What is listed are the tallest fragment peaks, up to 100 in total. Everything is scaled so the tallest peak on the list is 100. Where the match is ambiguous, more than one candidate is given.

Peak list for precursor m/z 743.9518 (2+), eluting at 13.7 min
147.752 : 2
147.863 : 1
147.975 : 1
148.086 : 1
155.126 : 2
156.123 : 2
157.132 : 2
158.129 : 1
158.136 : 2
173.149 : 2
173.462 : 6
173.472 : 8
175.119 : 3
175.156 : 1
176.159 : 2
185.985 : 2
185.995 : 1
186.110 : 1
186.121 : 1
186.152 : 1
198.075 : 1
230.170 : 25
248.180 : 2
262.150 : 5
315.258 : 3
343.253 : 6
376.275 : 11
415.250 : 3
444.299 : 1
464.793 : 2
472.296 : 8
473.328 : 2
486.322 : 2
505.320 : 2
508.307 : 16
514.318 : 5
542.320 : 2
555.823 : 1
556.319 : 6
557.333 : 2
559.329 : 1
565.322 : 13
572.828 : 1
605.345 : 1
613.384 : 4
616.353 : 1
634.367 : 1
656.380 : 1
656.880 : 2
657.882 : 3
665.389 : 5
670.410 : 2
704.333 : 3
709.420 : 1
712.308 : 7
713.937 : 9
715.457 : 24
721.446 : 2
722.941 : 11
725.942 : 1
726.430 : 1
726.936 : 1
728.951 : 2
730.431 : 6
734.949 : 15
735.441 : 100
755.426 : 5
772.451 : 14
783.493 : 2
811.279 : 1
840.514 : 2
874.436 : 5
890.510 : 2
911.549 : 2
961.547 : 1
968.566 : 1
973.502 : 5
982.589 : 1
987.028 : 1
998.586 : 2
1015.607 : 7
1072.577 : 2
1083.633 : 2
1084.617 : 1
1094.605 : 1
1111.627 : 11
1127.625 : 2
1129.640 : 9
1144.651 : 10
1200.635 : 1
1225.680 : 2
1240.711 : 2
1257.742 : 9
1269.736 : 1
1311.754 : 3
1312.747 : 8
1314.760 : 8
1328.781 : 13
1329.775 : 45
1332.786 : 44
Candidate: (+229.16)-LESGRPLEK(+229.16) - confident, 99%
Modifications: a TMT 6/10/11-plex tag on the N-terminus and a TMT 6/10/11-plex tag on K9 | Formula: C60[13C]8H117N15[15N]2O19 | Error: -2.0 ppm | Matched intensity: 47% | Backbone bonds with an ion: 7 of 8 | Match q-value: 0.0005 | Precursor neutral mass: 1485.889 Da | Residues whose order the peaks leave open: P6-L7
Marked peaks: 735.44 (precursor-NH3++), 230.17 (intact tag), 715.46 (y4), 508.31 (y7++), 734.95 (precursor-H2O++), 772.45 (b5), 1111.63 (b8), 376.28 (y1), 1144.65 (y8), 472.30 (b2), 1015.61 (y7), 343.25 (b1), 556.32 (b8++), 755.43 (b5-NH3), 315.26 (a1), 1083.63 (a8), 911.55 (y6-NH3), 505.32 (y2), 464.79 (y6++), 998.59 (y7-NH3), 1127.63 (y8-NH3), 444.30 (a2), 572.83 (y8++), 559.33 (b3), 1094.61 (b8-NH3), 982.59 (b7), 616.35 (b4)

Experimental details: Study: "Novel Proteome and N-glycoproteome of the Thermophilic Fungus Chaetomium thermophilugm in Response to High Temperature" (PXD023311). Taxonomy: Thermochaetoides thermophila. Experimental condition: strain: CGMCC 3.17990; material: mycelium; medium: CCM medium; time: 3 days growth; temperature: 30, 50 and 55 °C mixed in one TMT set; fraction: 5. Digestion enzyme: trypsin. Data were collected with HCD fragmentation on Q Exactive Plus.